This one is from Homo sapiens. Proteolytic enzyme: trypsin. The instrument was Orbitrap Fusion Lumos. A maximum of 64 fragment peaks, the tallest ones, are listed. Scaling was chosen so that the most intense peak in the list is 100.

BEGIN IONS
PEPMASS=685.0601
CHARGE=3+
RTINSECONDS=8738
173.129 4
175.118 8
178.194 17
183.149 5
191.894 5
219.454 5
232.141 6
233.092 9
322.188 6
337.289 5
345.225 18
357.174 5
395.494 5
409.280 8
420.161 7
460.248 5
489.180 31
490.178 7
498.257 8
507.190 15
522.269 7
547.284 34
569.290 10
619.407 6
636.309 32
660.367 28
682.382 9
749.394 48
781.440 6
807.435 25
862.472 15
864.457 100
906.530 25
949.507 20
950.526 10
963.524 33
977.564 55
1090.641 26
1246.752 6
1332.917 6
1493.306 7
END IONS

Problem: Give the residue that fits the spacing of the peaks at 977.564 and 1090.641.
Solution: The two peaks differ by 113.077; this matches leucine or isoleucine (L/I), residue mass 113.084.

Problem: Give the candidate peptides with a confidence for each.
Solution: LPVVPITGEALVGFLSDLGR
Confidence in the match: high, 99%

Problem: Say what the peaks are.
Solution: 175.118 y1; 183.149 a2; 232.141 y2; 345.225 y3; 409.280 b4; 460.248 y4; 498.257 int PITGE; 547.284 y5; 569.290 int PITGEA; 660.367 y6; 807.435 y7; 864.457 y8; 906.530 b9; 963.524 y9; 977.564 b10; 1090.641 b11; 1246.752 b13

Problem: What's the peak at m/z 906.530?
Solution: For m/z 906.530, the assignment is b9: the first 9 residues (LPVVPITGE), charge 1+.

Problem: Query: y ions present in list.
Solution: y1, y2, y3, y4, y5, y6, y7, y8 and y9.

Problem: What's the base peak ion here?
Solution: At m/z 864.457 the ion is y8, which denotes the last 8 residues (GFLSDLGR), charge 1+.